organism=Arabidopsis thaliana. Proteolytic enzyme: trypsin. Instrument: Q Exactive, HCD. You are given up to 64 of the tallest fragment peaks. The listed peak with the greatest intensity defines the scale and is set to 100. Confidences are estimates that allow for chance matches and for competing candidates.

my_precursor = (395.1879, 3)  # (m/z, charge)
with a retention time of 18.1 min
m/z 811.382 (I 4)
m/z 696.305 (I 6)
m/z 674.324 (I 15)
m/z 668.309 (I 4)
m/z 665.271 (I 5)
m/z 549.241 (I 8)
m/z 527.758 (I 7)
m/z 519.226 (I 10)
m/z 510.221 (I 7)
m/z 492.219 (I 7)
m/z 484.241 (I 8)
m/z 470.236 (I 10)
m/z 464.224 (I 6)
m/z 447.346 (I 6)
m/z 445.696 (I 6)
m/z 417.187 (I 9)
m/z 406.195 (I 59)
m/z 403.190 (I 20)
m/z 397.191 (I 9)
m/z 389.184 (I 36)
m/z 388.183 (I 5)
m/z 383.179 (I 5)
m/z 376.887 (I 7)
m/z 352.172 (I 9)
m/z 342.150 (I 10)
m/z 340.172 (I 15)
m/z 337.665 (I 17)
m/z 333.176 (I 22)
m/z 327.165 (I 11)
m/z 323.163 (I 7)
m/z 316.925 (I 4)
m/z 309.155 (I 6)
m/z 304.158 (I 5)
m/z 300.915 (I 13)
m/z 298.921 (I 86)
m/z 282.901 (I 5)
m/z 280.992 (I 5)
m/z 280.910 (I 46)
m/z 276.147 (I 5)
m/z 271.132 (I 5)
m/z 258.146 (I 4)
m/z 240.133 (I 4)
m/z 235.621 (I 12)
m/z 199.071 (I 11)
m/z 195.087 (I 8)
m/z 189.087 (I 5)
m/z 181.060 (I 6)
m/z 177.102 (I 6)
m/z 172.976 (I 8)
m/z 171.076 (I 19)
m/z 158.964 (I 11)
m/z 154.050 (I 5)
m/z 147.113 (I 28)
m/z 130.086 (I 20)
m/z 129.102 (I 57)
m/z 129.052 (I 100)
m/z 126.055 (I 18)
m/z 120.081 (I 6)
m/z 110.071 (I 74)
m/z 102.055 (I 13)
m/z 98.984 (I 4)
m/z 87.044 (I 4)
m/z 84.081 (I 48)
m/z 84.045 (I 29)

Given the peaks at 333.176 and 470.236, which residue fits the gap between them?
A residue mass of 137.059, that of histidine (H), matches the observed gap of 137.060.

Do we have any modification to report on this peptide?
Negative.

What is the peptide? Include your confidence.
ESGVHGFHGEK [99%]

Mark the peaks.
[(84.045, "imm. E-H2O"), (84.081, "imm. K-NH3"), (102.055, "a_1"), (110.071, "imm. H"), (120.081, "imm. F"), (129.102, "y_1-H2O"), (130.086, "y_1-NH3"), (147.113, "y_1"), (189.087, "a_2"), (195.087, "int HG"), (199.071, "b_2-H2O"), (235.621, "y_4²⁺"), (258.146, "y_2-H2O"), (304.158, "y_8³⁺"), (309.155, "y_5²⁺"), (323.163, "y_9³⁺"), (333.176, "y_3"), (337.665, "y_6²⁺"), (352.172, "y_10³⁺"), (389.184, "precursor-H2O³⁺"), (397.191, "y_7-H2O²⁺"), (406.195, "y_7²⁺"), (417.187, "b_8-H2O²⁺"), (445.696, "b_9-H2O²⁺"), (470.236, "y_4"), (484.241, "y_9²⁺"), (492.219, "b_5-H2O"), (519.226, "b_10²⁺"), (527.758, "y_10²⁺"), (549.241, "b_6-H2O"), (674.324, "y_6"), (696.305, "b_7-H2O"), (811.382, "y_7")]